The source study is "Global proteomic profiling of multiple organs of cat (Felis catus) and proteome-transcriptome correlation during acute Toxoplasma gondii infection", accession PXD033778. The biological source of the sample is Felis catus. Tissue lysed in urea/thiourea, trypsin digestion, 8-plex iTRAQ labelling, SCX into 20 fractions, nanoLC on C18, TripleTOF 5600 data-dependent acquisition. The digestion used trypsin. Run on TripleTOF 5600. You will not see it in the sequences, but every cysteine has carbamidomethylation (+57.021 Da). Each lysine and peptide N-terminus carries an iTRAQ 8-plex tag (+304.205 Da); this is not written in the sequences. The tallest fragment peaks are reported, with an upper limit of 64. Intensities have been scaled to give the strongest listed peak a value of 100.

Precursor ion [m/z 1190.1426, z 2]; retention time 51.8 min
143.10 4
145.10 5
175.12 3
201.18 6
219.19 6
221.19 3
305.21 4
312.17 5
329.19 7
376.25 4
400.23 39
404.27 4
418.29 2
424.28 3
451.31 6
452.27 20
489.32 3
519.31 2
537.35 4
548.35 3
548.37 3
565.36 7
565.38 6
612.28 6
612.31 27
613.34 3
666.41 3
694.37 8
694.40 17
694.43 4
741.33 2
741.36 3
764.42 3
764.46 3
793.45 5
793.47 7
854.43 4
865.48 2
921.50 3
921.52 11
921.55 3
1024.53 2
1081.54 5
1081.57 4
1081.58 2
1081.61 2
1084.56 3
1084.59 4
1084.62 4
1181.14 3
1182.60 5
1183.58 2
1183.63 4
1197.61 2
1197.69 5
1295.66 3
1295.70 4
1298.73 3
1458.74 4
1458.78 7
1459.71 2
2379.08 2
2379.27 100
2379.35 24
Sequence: FLEVQYLTGGLIEPDAPGR
ID confidence: 0.99
Mods: only the fixed ones | Molecular formula: C102[13C]7H171N26[15N]O32 | Mass error: -3.5 ppm | Cleavages seen: 15 of 18 | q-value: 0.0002 | Observed mass: 2378.271 Da | Order not fixed by the main ion series: G10-L11, P14-D15, P17-G18
Fragment ions: y1 175.12; tag ion 305.21; y3-NH3 312.17; y3 329.19; y4 400.23; a1 424.28; b1 452.27; b2 565.36; y6 612.31; a3 666.41; b3 694.40; y7 741.36; b4 793.47; y8 854.43; b5 921.52; y10 1024.53; y11 1081.57; b6 1084.59; precursor-H2O(2+) 1181.14; y12 1182.60; b7 1197.69; y13 1295.70; b8 1298.73; y14 1458.74; precursor 2379.27